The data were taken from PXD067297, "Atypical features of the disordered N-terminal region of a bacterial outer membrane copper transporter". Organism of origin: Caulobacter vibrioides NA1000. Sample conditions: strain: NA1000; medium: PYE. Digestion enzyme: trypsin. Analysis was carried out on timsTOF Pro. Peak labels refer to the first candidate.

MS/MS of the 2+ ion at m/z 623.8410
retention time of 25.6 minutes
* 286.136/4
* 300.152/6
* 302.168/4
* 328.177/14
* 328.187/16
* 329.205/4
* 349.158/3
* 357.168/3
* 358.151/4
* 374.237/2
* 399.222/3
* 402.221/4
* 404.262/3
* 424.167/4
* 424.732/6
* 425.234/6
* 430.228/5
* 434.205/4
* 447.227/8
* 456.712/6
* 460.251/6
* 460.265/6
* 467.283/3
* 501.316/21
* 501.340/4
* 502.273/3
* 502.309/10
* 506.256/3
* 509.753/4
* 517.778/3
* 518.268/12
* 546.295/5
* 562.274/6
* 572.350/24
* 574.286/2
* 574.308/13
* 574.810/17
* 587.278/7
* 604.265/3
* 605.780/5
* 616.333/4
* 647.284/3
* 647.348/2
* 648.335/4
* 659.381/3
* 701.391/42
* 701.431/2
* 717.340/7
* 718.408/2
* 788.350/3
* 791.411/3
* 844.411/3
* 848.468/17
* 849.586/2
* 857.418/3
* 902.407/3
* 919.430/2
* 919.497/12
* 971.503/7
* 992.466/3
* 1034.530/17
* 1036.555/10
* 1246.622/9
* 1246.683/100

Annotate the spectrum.
y3	404.262
y4	501.316
y5	572.350
y6	701.391
y7	848.468
y7^2	424.732
y8	919.497
y8^2	460.251
y9	1034.530
y10^2	574.308
b3	328.187
b4	399.222
b5	546.295
precursor	1246.683
y7^2+i	425.234
y10^2+i	574.810

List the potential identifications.
VLDAFEAPTKR (prob. 99%)

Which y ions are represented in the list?
y3, y4, y5, y6, y7, y8, y9 and y10.

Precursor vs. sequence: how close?
The calculated m/z comes out at 623.8431, for an error of -3.4 ppm.